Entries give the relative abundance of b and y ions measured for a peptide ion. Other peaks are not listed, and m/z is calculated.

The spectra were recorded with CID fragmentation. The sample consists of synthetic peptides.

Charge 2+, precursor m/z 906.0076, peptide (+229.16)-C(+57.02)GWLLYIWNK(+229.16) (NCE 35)
(1435.739, 111)(b9) (1421.814, 194)(y9) (1364.793, 111)(y8) (1321.696, 139)(b8) (1178.714, 389)(y7)
(1135.617, 639)(b7) (1065.629, 639)(y6) (1022.533, 833)(b6) (952.545, 833)(y5) (859.470, 1000)(b5)
(789.482, 667)(y4) (746.386, 889)(b4) (676.398, 944)(y3) (633.302, 611)(b3) (490.319, 333)(y2)
(447.222, 222)(b2) (390.201, 167)(b1) (376.276, 278)(y1)

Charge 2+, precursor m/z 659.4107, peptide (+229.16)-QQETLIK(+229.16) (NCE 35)
(960.593, 443)(y6) (942.546, 186)(b6) (832.534, 100)(y5) (829.462, 1000)(b5) (716.378, 86)(b4)
(703.492, 157)(y4) (615.330, 200)(b3) (602.444, 114)(y3) (489.360, 143)(y2) (486.287, 214)(b2)
(480.800, 57)(y6++) (416.771, 29)(y5++) (376.276, 400)(y1) (358.229, 129)(b1)

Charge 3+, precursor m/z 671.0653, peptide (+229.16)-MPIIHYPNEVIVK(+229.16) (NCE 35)
(1190.698, 45)(y8) (1027.635, 841)(y7) (984.554, 523)(b6) (930.582, 159)(y6) (825.993, 159)(y12++)
(821.490, 455)(b5) (818.460, 295)(b12++) (816.539, 136)(y5) (777.466, 68)(y11++) (768.926, 500)(b11++)
(720.924, 45)(y10++) (712.384, 568)(b10++) (687.497, 341)(y4) (684.432, 750)(b4) (664.382, 45)(y9++)
(662.850, 205)(b9++) (598.328, 182)(b8++) (595.853, 227)(y8++) (588.428, 659)(y3) (571.348, 273)(b3)
(541.307, 159)(b7++) (514.321, 295)(y7++) (492.781, 364)(b6++) (475.344, 523)(y2) (458.263, 45)(b2)
(411.249, 1000)(b5++) (376.276, 455)(y1) (361.211, 91)(b1)

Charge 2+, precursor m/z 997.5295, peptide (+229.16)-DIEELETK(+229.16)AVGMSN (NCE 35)
(1649.862, 50)(y13) (1586.904, 20)(b10) (1536.778, 30)(y12) (1487.836, 50)(b9) (1416.799, 90)(b8)
(1407.735, 80)(y11) (1278.693, 50)(y10) (1165.608, 40)(y9) (1059.541, 90)(b7) (1036.566, 150)(y8)
(958.493, 200)(b6) (935.518, 90)(y7) (931.503, 270)(b13++) (887.987, 350)(b12++) (829.450, 140)(b5)
(822.466, 580)(b11++) (793.956, 1000)(b10++) (768.892, 10)(y12++) (744.422, 370)(b9++) (716.366, 130)(b4)
(708.903, 350)(b8++) (587.324, 140)(b3) (578.260, 30)(y6) (507.223, 10)(y5) (458.281, 60)(b2)
(345.197, 100)(b1)

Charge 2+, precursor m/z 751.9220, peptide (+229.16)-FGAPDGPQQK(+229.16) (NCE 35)
(1127.568, 70)(b9) (1126.605, 80)(y9) (1069.584, 20)(y8) (999.510, 150)(b8) (998.547, 340)(y7)
(901.494, 20)(y6) (786.467, 1000)(y5) (774.398, 30)(b6) (729.446, 50)(y4) (717.377, 830)(b5)
(632.393, 20)(y3) (505.297, 270)(b3) (504.334, 60)(y2) (499.777, 20)(y7++) (434.260, 130)(b2)
(377.239, 70)(b1) (376.276, 60)(y1)

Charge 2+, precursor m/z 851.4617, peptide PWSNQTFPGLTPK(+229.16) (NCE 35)
(1418.784, 40)(y11) (1331.752, 20)(y10) (1326.648, 130)(b12) (1229.595, 90)(b11) (1217.709, 180)(y9)
(1128.547, 90)(b10) (1089.651, 140)(y8) (988.603, 230)(y7) (958.442, 20)(b8) (861.389, 70)(b7)
(841.534, 1000)(y6) (802.935, 40)(y12++) (744.482, 110)(y5) (714.321, 80)(b6) (709.896, 50)(y11++)
(687.460, 70)(y4) (613.273, 110)(b5) (574.376, 240)(y3) (545.329, 10)(y8++) (494.805, 10)(y7++)
(485.214, 60)(b4) (473.328, 420)(y2) (421.271, 20)(y6++) (376.276, 310)(y1) (371.171, 20)(b3)
(284.139, 30)(b2)

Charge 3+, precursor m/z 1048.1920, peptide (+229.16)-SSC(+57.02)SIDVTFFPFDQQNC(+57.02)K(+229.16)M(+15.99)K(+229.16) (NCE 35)
(1769.908, 182)(y10) (1732.809, 636)(b13) (1413.687, 91)(y19++) (1384.150, 91)(b19++) (1373.661, 636)(b10)
(1310.632, 182)(b18++) (1290.156, 182)(y17++) (1226.592, 364)(b9) (1190.098, 273)(y15++) (1154.643, 182)(y5)
(1132.584, 727)(y14++) (1083.050, 273)(y13++) (1079.524, 273)(b8) (1032.526, 182)(y12++) (978.476, 455)(b7)
(958.992, 182)(y11++) (885.458, 455)(y10++) (880.569, 455)(y3) (879.408, 818)(b6) (764.381, 182)(b5)
(763.397, 182)(y8++) (705.884, 1000)(y7++) (651.297, 182)(b4) (577.825, 91)(y5++) (376.276, 182)(y1)

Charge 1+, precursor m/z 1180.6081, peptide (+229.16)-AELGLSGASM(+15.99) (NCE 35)
(1015.562, 1000)(b9) (928.530, 700)(b8) (880.408, 40)(y9) (857.493, 240)(b7) (800.472, 410)(b6)
(751.365, 50)(y8) (713.440, 380)(b5) (638.281, 20)(y7) (600.355, 240)(b4) (581.260, 10)(y6)
(543.334, 200)(b3) (430.250, 150)(b2)

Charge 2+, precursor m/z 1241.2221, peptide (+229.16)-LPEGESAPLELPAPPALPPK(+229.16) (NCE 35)
(1913.094, 430)(y17) (1912.063, 550)(b17) (1798.979, 90)(b16) (1727.942, 20)(b15) (1727.031, 30)(y15)
(1639.998, 10)(y14) (1630.889, 10)(b14) (1568.961, 180)(y13) (1533.836, 590)(b13) (1462.799, 30)(b12)
(1365.746, 710)(b11) (1358.824, 20)(y11) (1252.662, 260)(b10) (1229.782, 60)(y10) (1123.620, 80)(b9)
(1116.698, 440)(y9) (1070.099, 80)(y19++) (1019.645, 30)(y8) (1010.536, 10)(b8) (948.608, 720)(y7)
(913.483, 330)(b7) (851.555, 60)(y6) (842.446, 110)(b6) (784.984, 10)(y13++) (755.414, 80)(b5)
(754.502, 30)(y5) (683.465, 110)(y4) (570.381, 1000)(y3) (569.350, 110)(b3) (473.328, 90)(y2)
(376.276, 220)(y1)

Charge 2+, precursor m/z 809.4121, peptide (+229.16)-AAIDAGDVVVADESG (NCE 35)
(1326.710, 98)(b12) (1317.617, 61)(y14) (1246.580, 49)(y13) (1211.683, 354)(b11) (1140.646, 878)(b10)
(1133.496, 110)(y12) (1041.578, 1000)(b9) (1018.469, 37)(y11) (947.432, 73)(y10) (942.509, 500)(b8)
(890.410, 24)(y9) (843.441, 134)(b7) (775.383, 61)(y8) (728.414, 842)(b6) (676.315, 342)(y7)
(671.393, 146)(b5) (600.355, 98)(b4) (577.246, 427)(y6) (485.328, 146)(b3) (478.178, 244)(y5)
(407.141, 73)(y4) (372.244, 61)(b2) (301.207, 49)(b1) (292.114, 24)(y3)